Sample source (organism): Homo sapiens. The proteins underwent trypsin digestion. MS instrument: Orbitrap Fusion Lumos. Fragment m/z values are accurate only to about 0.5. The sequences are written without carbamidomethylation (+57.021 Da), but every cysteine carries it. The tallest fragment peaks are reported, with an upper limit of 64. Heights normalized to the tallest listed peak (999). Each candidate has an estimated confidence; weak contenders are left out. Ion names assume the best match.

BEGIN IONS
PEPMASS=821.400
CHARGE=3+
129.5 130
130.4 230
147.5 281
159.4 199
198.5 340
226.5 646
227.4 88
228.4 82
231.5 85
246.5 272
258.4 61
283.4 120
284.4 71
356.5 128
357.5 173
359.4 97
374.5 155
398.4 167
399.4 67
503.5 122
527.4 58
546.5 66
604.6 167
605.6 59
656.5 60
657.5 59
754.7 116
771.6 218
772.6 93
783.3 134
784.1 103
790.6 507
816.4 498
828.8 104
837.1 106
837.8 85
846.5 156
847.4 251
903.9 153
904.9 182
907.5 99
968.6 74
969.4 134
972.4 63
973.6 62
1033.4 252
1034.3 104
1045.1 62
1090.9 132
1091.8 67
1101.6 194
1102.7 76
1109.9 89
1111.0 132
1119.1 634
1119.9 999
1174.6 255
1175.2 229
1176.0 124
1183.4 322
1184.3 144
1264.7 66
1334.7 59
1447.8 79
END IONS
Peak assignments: 147.5 -> y1 | 246.5 -> y2 | 374.5 -> y3 | 503.5 -> y4 | 604.6 -> y5 | 790.6 -> y6 | 754.7 -> y12^2 | 846.5 -> y14^2 | 968.6 -> y16^2 | 1033.4 -> y17^2 | 1090.9 -> y18^2 | 1119.1 -> y19^2 | 1183.4 -> y20^2 | 226.5 -> b2 | 283.4 -> b3 | 398.4 -> b4 | 527.4 -> b5 | 656.5 -> b6 | 771.6 -> b7 | 837.1 -> b15^2 | 1045.1 -> b18^2 | 130.4 -> y1-NH3 | 356.5 -> y3-H2O | 357.5 -> y3-NH3 | 1174.6 -> y20-H2O^2 | 198.5 -> a2 | 903.9 -> y7 or y15^2 | 159.4 -> Imm-W | 605.6 -> y5 M+1 | 772.6 -> b7 M+1
Best match: PQGDEEDIASRYPTLWTEQVK (secure, 99%)
Mods: none
Formula: C108H164N28O38
Monoisotopic mass: 2461.1761 Da
Explained intensity: 56%
Source protein: SPARC-related modular calcium-binding protein 2 (SMOC2, Q9H3U7)
Organism: Homo sapiens
Measured neutral mass: 2461.178 Da